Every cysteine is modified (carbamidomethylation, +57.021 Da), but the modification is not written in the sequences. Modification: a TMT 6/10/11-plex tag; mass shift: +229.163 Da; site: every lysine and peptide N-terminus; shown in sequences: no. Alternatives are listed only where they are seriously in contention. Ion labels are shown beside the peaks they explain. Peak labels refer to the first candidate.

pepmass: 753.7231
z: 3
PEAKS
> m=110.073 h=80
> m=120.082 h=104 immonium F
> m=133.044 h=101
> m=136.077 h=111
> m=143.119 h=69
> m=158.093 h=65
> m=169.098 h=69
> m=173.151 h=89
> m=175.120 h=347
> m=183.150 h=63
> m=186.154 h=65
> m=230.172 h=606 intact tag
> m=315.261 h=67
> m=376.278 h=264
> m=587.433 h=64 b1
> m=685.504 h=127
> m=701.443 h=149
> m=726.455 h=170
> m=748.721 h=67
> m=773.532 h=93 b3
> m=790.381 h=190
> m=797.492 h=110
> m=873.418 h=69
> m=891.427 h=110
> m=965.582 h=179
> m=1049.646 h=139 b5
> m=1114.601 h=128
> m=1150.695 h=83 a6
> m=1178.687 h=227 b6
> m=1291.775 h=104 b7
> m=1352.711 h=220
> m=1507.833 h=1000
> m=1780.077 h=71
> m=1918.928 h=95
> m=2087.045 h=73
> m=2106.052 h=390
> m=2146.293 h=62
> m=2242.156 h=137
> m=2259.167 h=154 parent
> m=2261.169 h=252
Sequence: KVSFEELTAEGNQQQA + a sodium ion in place of a proton (+21.982 Da) (site open) - 0.40
Neutral mass: 2258.147 Da

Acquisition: Organism of origin: Cupriavidus necator H16. Cells lysed in urea or heated over a 30–100 °C gradient then lysed; tryptic digestion, TMT-10plex labelling for thermal profiling; nano-LC C18, 300 min gradient; Q Exactive positive mode, top-12 DDA HCD; MaxQuant search. Sample details: strain: H16; material: cells. Digested with trypsin. The mass spectrometer was Q Exactive. Where isotope peaks gave a fragment's charge, it was converted to its singly charged m/z.